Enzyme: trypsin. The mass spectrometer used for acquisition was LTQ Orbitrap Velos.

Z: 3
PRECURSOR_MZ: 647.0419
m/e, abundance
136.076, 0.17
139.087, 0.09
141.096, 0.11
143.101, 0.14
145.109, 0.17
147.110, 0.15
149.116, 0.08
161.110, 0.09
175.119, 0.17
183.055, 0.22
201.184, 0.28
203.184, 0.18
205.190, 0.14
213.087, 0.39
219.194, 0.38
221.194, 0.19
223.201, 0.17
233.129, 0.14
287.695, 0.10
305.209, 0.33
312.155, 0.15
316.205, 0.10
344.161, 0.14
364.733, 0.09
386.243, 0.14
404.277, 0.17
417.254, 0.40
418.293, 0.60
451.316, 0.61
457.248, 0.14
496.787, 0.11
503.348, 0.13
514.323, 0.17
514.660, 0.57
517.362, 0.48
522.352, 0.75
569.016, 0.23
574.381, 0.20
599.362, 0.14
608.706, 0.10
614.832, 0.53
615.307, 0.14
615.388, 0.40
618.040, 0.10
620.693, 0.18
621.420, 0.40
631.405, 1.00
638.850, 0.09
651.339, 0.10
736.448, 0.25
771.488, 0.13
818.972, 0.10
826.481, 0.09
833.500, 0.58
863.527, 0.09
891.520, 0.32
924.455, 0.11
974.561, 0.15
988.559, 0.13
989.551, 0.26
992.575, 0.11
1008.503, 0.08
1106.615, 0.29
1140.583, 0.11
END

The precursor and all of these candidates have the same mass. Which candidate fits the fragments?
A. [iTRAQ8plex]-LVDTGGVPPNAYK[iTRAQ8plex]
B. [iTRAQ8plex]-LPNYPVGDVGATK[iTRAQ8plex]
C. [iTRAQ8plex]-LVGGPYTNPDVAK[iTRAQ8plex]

C; [iTRAQ8plex]-LVGGPYTNPDVAK[iTRAQ8plex].

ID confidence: 99%
Explained peaks:
631.41 b(4)
522.35 y(2)
451.32 y(1)
418.29 b(1)
833.50 y(5)
517.36 b(2)
417.25 y(5)²⁺
621.42 y(3)
213.09 internal PD
305.21 whole tag
891.52 b(6)
1106.62 b(8)
736.45 y(4)
574.38 b(3)
136.08 immonium Y
312.16 internal PDV
974.56 b(7)-H2O
992.58 b(7)
863.53 a(6)